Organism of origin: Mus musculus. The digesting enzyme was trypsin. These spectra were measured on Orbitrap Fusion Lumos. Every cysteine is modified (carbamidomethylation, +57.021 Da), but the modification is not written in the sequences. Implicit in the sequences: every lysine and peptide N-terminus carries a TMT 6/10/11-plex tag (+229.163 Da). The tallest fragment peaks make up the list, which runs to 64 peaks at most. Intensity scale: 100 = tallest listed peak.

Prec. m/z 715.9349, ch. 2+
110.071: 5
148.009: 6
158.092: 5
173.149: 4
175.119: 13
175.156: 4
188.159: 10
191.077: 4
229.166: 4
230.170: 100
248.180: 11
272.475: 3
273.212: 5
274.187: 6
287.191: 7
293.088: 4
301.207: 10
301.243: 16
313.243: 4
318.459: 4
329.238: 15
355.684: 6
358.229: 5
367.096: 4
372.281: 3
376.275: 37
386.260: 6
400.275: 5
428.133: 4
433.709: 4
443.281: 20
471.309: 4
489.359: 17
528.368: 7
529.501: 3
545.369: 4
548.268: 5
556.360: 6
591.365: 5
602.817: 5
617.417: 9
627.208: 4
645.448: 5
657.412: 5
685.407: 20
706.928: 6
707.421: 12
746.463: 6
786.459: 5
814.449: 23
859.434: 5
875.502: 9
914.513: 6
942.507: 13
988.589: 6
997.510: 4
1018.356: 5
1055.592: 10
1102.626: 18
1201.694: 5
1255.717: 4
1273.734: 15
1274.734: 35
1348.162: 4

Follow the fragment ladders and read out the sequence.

Converting the precursor at m/z 715.9349 (2+) to neutral mass gives 1429.855 Da.

We read the y series from the C-terminus, starting from water plus a proton (19.018):
y1 376.275: +357.257 = K(+229.16)
y2 489.359: +113.084 = L/I
y3 617.417: +128.058 = Q
y4 746.463: +129.046 = E
y5 875.502: +129.039 = E
y6 988.589: +113.087 = L/I
y7 1102.626: +114.037 = N
Gap from the last y ion to MH+: 328.24 = V with the terminal +229.16

b series read N-terminus first; origin at a proton (1.007):
b1 329.238: +328.231 = V with the terminal +229.16
b2 443.281: +114.043 = N
b3 556.360: +113.079 = L/I
b4 685.407: +129.047 = E
b5 814.449: +129.042 = E
b6 942.507: +128.058 = Q
b7 1055.592: +113.085 = L/I
Last b ion to whole peptide (MH+, less water): 357.26 = K(+229.16)

Calculated mass 1429.855 Da; matched peptide VNLEEQLK. Caveat: nothing in these steps tells L from I.

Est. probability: 0.99
Assignments:
mz,ion
376.275,y1
489.359,y2
617.417,y3
746.463,y4
875.502,y5
988.589,y6
1102.626,y7
329.238,b1
443.281,b2
556.360,b3
685.407,b4
814.449,b5
942.507,b6
1055.592,b7
301.243,a1
528.368,a3
657.412,a4
786.459,a5
914.513,a6
706.928,parent-H2O++
707.421,parent-NH3++
230.170,tag ion